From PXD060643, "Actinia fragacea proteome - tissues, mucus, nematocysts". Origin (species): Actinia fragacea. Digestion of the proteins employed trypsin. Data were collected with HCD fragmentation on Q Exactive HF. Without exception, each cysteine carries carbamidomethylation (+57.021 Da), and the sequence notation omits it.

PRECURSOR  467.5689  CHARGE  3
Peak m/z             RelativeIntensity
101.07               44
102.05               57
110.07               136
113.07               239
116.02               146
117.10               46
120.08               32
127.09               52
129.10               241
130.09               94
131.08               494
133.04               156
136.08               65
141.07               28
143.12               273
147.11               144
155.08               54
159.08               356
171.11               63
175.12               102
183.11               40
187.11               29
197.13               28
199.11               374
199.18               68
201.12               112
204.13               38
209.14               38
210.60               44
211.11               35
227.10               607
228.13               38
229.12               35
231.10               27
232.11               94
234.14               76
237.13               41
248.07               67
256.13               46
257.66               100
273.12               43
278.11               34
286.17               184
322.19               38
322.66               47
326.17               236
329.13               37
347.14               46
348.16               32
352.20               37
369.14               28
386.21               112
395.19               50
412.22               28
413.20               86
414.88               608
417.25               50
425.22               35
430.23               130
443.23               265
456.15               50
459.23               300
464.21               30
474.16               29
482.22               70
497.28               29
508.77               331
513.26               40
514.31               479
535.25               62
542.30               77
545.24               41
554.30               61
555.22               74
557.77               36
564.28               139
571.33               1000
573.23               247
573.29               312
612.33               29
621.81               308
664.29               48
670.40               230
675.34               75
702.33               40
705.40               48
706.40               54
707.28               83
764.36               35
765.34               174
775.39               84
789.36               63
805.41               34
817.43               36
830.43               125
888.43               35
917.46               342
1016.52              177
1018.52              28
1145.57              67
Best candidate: GTPEVSCVGPNRK
Reliability: confident, 99%
Modified residues: only the fixed ones
Elemental formula: C57H97N19O20S
Calculated monoisotopic mass: 1399.6878 Da
Mass error: -2.1 ppm
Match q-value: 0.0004
Measured neutral mass: 1399.685 Da
Assignments: 147.11 y1+ | 417.25 y3+ | 514.31 y4+ | 257.66 y4++ | 571.33 y5+ | 286.17 y5++ | 670.40 y6+ | 830.43 y7+ | 917.46 y8+ | 459.23 y8++ | 1016.52 y9+ | 508.77 y9++ | 1145.57 y10+ | 573.29 y10++ | 621.81 y11++ | 414.88 y11+++ | 159.08 b2+ | 256.13 b3+ | 129.10 y1-H2O+ | 130.09 y1-NH3+ | 497.28 y4-NH3+ | 554.30 y5-NH3+ | 564.28 y10-H2O++ | 141.07 b2-H2O+ | 131.08 a2+ | 228.13 a3+ | 127.09 int GP-CO | 155.08 int GP | 171.11 int TP-CO | 187.11 int VS | 199.11 int TP | 201.12 int EV-CO | 211.11 int EV-H2O | 227.10 int PE | 229.12 int EV | 248.07 int SC | 326.17 int PEV | 329.13 int VSC-H2O | 347.14 int VSC | 413.20 int PEVS | 425.22 int GPNR | 573.23 int PEVSC | 102.05 Imm-E | 133.04 Imm-C(cam)